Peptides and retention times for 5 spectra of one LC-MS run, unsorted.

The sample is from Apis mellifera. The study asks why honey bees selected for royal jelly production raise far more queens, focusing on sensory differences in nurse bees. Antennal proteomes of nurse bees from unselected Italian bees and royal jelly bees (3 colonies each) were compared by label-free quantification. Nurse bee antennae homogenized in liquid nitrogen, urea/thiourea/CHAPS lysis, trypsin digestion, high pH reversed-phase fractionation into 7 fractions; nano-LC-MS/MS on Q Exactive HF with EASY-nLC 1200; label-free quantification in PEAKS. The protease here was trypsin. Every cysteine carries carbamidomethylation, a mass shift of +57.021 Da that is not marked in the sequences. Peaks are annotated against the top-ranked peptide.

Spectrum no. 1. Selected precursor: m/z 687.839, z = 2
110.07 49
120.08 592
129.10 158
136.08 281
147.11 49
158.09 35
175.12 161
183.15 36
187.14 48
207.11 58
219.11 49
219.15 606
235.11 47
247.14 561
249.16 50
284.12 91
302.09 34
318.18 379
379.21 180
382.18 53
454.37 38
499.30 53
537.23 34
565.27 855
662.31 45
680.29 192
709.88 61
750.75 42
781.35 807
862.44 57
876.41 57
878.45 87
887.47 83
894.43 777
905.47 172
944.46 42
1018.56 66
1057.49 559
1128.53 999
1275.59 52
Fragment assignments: F immonium = 120.08 | Y immonium = 136.08 | y1-NH3 = 158.09 | y1 = 175.12 | internal AY-CO = 207.11 | internal FA = 219.11 | a2 = 219.15 | internal AY = 235.11 | b2 = 247.14 | b3 = 318.18 | y3 = 379.21 | internal FAY = 382.18 | y5 = 565.27 | y6 = 680.29 | y7 = 781.35 | y8-H2O = 876.41 | y8 = 894.43 | y9 = 1057.49 | y10 = 1128.53 | y11 = 1275.59
Hits:
1. VFAYLTDGEGFR (confidence 0.99)
Recorded at 57.6 min

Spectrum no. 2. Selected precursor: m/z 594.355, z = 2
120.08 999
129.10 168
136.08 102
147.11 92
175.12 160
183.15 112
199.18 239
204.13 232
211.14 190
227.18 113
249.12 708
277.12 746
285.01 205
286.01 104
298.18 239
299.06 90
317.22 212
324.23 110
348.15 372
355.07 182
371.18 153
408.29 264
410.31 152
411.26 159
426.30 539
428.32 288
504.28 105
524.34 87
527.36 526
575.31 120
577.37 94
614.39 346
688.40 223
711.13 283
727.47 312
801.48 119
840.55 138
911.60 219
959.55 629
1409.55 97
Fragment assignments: F immonium = 120.08 | y1-H2O = 129.10 | y1 = 147.11 | internal PL-CO = 183.15 | internal LL-CO = 199.18 | y2 = 204.13 | internal PL = 211.14 | internal LL = 227.18 | a2 = 249.12 | b2 = 277.12 | internal LSP = 298.18 | y3 = 317.22 | internal PLI = 324.23 | b3 = 348.15 | internal LLSP = 411.26 | y5 = 527.36 | y6 = 614.39 | y7 = 727.47 | y8 = 840.55 | y9 = 911.60
Hits:
1. FEALLSPLIGK (confidence 0.99)
Recorded at 69.9 min

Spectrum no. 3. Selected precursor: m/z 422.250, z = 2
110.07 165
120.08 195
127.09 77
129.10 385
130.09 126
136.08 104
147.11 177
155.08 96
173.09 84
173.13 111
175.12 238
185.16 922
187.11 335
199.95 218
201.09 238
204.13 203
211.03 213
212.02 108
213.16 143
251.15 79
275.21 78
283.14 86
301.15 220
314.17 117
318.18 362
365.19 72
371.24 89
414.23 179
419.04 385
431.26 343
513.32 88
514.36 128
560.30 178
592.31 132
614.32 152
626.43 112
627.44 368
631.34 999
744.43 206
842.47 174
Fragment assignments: y1-H2O = 129.10 | y1-NH3 = 130.09 | y1 = 147.11 | internal AE-CO = 173.09 | a2 = 185.16 | y2-NH3 = 187.11 | internal AE = 201.09 | y2 = 204.13 | b2 = 213.16 | y3-NH3 = 301.15 | internal IAE = 314.17 | y3 = 318.18 | y4-NH3 = 414.23 | y4 = 431.26 | y5 = 560.30 | y6-NH3 = 614.32 | y6 = 631.34 | y7 = 744.43
Hits:
1. VIAELNGK (confidence 0.99)
Recorded at 12.1 min

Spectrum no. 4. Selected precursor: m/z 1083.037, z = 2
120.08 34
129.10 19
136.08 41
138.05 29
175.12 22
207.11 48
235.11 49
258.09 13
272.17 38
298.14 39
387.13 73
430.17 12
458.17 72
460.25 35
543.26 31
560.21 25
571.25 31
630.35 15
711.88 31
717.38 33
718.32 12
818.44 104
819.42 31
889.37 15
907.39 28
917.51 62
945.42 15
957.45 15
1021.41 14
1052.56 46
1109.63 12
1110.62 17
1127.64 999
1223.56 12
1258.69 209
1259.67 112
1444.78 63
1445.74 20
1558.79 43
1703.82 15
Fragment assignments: Y immonium = 136.08 | y1 = 175.12 | a2 = 207.11 | b2 = 235.11 | y2 = 272.17 | y4 = 460.25 | y6 = 630.35 | y7 = 717.38 | y8 = 818.44 | b8-H2O = 889.37 | b8 = 907.39 | y9 = 917.51 | b9-NH3 = 1021.41 | y11-H2O = 1109.63 | y11-NH3 = 1110.62 | y11 = 1127.64 | y12 = 1258.69 | y13 = 1444.78 | y14 = 1558.79
Hits:
1. AYLDGSNWMPIVTSGISTPR (confidence 0.99)
Recorded at 89.5 min

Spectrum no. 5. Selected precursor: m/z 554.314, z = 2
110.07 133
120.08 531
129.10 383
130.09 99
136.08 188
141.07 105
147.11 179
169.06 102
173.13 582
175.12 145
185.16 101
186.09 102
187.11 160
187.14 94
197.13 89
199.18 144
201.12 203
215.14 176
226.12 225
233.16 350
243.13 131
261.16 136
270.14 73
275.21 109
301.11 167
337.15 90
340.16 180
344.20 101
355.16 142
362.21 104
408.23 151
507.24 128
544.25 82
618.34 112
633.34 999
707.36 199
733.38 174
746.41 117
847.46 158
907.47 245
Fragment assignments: F immonium = 120.08 | y1-H2O = 129.10 | y1-NH3 = 130.09 | y1 = 147.11 | a2 = 233.16 | b2 = 261.16 | internal PQN = 340.16 | b3-H2O = 344.20 | b3 = 362.21 | y3 = 408.23 | y5 = 633.34 | y6 = 746.41 | y7 = 847.46
Hits:
1. IFTLPQNFK (confidence 0.98)
Recorded at 49.4 min